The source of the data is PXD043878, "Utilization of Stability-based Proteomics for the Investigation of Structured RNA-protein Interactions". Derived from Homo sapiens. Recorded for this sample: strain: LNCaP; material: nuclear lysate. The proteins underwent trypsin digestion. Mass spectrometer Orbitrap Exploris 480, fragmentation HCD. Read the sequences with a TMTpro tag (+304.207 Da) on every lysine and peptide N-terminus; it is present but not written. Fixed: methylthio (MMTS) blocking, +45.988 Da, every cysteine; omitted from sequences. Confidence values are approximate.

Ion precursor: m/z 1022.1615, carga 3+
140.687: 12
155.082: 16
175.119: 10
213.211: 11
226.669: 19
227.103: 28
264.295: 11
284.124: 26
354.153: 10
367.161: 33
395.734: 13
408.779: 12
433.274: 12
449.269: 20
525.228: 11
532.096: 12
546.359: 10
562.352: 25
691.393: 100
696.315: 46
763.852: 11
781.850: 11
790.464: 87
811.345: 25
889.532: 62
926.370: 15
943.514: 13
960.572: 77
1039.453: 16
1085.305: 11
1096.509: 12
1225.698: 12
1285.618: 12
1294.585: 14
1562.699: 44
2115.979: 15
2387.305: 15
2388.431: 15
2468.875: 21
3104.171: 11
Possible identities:
1. SGLEVVAPEGTSAPGGGPGTLDDSATICR (prob. 90%)
Mods: only the fixed ones | Theoretical neutral mass: 3063.4814 Da | Precursor mass error: -6.1 ppm | Matched intensity: 67% | Backbone bonds with an ion: 13 of 28 | Protein's organism: Homo sapiens | Precursor neutral mass: 3063.463 Da | Specificity: one end was not made by the enzyme | Order taken from the database: S1-G2, P8-A13, P14-G17, P18-T20, S24-C28
Assignments:
y1 175.119
y6 696.315
y7 811.345
y8 926.370
y9 1039.453
y12 1294.585
y16 1562.699
y16^2 781.850
b2 449.269
b3 562.352
b4 691.393
b5 790.464
b6 889.532
b7 960.572
internal PG 155.082
internal PE 227.103
internal PEG 284.124